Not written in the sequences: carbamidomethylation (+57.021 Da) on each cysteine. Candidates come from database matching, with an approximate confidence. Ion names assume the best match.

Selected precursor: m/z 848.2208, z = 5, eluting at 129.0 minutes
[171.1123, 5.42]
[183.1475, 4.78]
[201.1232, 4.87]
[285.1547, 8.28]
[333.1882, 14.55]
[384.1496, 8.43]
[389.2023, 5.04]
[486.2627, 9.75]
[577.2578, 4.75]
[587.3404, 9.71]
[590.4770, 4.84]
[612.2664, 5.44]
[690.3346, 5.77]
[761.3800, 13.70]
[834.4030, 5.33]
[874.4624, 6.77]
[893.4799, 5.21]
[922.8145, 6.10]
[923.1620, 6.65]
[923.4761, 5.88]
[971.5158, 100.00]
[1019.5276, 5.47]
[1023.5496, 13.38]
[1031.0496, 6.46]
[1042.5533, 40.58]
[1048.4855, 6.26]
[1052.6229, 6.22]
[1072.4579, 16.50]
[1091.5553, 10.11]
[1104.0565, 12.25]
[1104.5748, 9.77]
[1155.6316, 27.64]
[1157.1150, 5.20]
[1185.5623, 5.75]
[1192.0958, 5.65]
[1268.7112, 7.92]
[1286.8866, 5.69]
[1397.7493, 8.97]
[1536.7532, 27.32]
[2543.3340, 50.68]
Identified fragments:
* 333.1882 = y3+ +GTR
* 577.2578 = y5+ +ED
* 690.3346 = y6+ +I
* 761.3800 = y7+ +A
* 874.4624 = y8+ +I
* 971.5158 = y9+ +P
* 486.2627 = y9++
* 1042.5533 = y10+ +A
* 1155.6316 = y11+ +I
* 1268.7112 = y12+ +L
* 1397.7493 = y13+ +E
* 1023.5496 = b10+
* 1536.7532 = b15+
* 834.4030 = b16++ +M
* 201.1232 = internal-VT
* 384.1496 = internal-PGDN
* 612.2664 = internal-PGDNVE
Proposed peptide: TTDVTGVVHLPEGTEMVMPGDNVEMTVELIAPIAIEDGTR - 90%
Modifications: none
Formula: C181H298N46O64S3
Calculated monoisotopic mass: 4236.0640 Da
Precursor mass error: +0.9 ppm
Explained intensity: 59%
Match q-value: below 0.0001
Protein: Elongation factor Tu (tuf, P64028)
Location: 335-374
Neutral mass: 4236.068 Da
Residues whose order the peaks leave open: T1-L10, P11-E15, V17-V27, E36-D37, G38-R40

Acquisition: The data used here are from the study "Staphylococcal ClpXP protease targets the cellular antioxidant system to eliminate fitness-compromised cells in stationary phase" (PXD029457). The sample derives from Staphylococcus aureus. Digestion of the proteins employed trypsin. The measurements were made on Orbitrap Fusion Lumos.